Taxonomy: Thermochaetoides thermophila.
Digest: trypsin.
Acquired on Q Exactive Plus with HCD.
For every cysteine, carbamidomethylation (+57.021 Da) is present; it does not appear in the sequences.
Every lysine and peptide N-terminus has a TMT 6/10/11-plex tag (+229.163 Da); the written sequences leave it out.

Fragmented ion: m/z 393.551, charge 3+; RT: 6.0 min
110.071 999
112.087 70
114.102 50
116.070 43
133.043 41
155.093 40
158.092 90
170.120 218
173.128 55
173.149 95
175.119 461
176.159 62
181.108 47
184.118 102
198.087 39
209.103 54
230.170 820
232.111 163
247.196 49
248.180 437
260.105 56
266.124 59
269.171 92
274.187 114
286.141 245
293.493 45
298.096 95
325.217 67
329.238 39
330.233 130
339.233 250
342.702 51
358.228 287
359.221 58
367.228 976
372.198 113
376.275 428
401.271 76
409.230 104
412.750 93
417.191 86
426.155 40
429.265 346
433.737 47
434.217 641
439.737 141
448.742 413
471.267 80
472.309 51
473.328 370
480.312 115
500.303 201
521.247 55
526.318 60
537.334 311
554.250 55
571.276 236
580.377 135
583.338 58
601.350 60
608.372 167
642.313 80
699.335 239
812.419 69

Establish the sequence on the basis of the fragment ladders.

The 3+ precursor ion, m/z 393.551, has neutral mass 1177.631 Da.

Take water plus a proton (19.018) as the start and read the y series from the C-terminus:
y1 175.119: +156.101 = R
y2 274.187: +99.068 = V
y3 434.217: +160.030 = C(+57.02)
y4 571.276: +137.059 = H
y5 642.313: +71.037 = A
y6 699.335: +57.022 = G
y7 812.419: +113.084 = L/I
Taking the last y ion from MH+ leaves 366.22 = H with the terminal +229.16

The b series goes from the N-terminus, and its starting value is a proton (1.007):
b1 367.228: +366.221 = H with the terminal +229.16
b2 480.312: +113.084 = L/I
b3 537.334: +57.022 = G
b4 608.372: +71.038 = A

The match is the peptide HIGAHCVR. Its calculated mass is 1177.634 Da. The steps do not tell L from I, so the letters chosen there are not shown by the ladders.

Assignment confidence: 0.99
Explained peaks: {"H immonium": 110.071, "b(1)": 367.228, "cleaved tag": 230.170, "y(3)": 434.217, "y(1)": 175.119, "b(3)": 537.334, "a(1)": 339.233, "y(4)^2": 286.141, "y(6)": 699.335, "y(4)": 571.276, "b(4)": 608.372, "internal CV-CO": 232.111, "a(4)": 580.377, "b(2)": 480.312, "y(2)": 274.187, "b(1)^2": 184.118, "internal HC": 298.096, "b(3)^2": 269.171, "y(1)-NH3": 158.092, "y(3)-NH3": 417.191, "y(5)": 642.313, "R-NH3 immonium": 112.087, "y(7)": 812.419, "internal GAH": 266.124, "internal CV": 260.105, "y(4)-NH3": 554.250, "internal AH": 209.103, "internal AH-CO": 181.108, "C(cam) immonium": 133.043, "internal GAHC": 426.155}